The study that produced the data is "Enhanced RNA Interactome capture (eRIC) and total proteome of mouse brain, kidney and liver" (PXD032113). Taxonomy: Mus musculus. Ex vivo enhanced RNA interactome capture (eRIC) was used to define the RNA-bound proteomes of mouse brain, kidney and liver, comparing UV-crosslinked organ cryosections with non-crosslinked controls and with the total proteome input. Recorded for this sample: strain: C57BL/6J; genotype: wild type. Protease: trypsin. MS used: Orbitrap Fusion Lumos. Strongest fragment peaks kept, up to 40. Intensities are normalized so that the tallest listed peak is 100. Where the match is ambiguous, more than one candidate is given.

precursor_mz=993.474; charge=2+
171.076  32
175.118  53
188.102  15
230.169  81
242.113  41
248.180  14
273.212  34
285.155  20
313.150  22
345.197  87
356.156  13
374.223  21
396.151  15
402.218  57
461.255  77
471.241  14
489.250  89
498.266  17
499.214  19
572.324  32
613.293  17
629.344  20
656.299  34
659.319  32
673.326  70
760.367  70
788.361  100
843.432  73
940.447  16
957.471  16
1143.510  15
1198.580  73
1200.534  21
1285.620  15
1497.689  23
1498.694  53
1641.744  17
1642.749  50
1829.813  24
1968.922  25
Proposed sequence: (tmt)-DGSP(ox)GEP(ox)GANGLP(ox)GAAGER
Posterior probability: 75%
Not ruled out: none of these, probability 25%
Labelled peaks: 175.118 is y1 | 673.326 is y7 | 843.432 is y9 | 957.471 is y10 | 1198.580 is y13 | 1497.689 is y16 | 1641.744 is y18 | 345.197 is b1 | 402.218 is b2 | 489.250 is b3 | 659.319 is b5 | 788.361 is b6 | 1143.510 is b10 | 1200.534 is b11 | 656.299 is y7-17 | 940.447 is y10-17 | 471.241 is b3-18 | 374.223 is a2 | 461.255 is a3 | 760.367 is a6 | 171.076 is internal-P(ox)G | 242.113 is internal-P(ox)GA | 285.155 is internal-NGL | 313.150 is internal-P(ox)GAA | 356.156 is internal-P(ox)GAN | 499.214 is internal-P(ox)GAAGE | 230.169 is intact tag